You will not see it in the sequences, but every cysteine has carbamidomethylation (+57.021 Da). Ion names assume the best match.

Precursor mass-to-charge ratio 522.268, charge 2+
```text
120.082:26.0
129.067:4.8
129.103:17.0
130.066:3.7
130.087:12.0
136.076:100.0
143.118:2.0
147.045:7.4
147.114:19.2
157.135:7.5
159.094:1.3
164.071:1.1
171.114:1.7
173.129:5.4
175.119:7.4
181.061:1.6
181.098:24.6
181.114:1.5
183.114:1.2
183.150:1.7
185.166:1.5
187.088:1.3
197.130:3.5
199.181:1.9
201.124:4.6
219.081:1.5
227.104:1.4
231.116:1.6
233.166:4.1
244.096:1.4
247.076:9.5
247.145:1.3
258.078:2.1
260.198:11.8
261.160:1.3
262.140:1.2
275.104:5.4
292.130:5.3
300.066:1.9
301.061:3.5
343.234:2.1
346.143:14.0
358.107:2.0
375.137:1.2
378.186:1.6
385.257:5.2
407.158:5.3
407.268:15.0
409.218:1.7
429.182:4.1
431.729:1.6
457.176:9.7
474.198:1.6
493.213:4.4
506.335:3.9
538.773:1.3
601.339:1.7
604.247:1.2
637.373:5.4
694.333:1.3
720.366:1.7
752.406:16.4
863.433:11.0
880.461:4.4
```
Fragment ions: 136.076 -> imm(Y) | 120.082 -> imm(F) | 147.114 -> y1 | 129.103 -> y1-H2O | 752.406 -> y6 | 407.268 -> y3 | 346.143 -> int. DMV | 130.087 -> y1-NH3 | 260.198 -> y2 | 863.433 -> y7-NH3 | 247.076 -> int. DM | 275.104 -> b2-NH3 | 637.373 -> y5 | 292.130 -> b2 | 407.158 -> b3 | 880.461 -> y7 | 493.213 -> int. DMVF | 233.166 -> int. FL-CO | 506.335 -> y4 | 231.116 -> int. MV | 378.186 -> int. MVF | 431.729 -> y7-H2O^2 | 219.081 -> int. DM-CO | 244.096 -> int. QD | 261.160 -> int. FL | 247.145 -> int. VF | 375.137 -> int. QDM
Shortlist:
- YQDMVFLK 99%
Modifications: none; Elemental formula: C49H74N10O13S; Monoisotopic mass: 1042.5158 Da; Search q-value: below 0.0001; Neutral mass: 1042.521 Da; Order not shown by the fragments: none

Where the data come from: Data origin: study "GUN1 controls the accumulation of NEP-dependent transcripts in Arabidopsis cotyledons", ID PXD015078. Sampled organism(s): Arabidopsis thaliana. Sample details: strain: Col-0; genotype: wild type; material: seedlings (cotyledons); treatment: none (no lincomycin); time: 6 days after sowing; extract: soluble protein fraction. Protein cleavage by trypsin. Instrument = Q Exactive.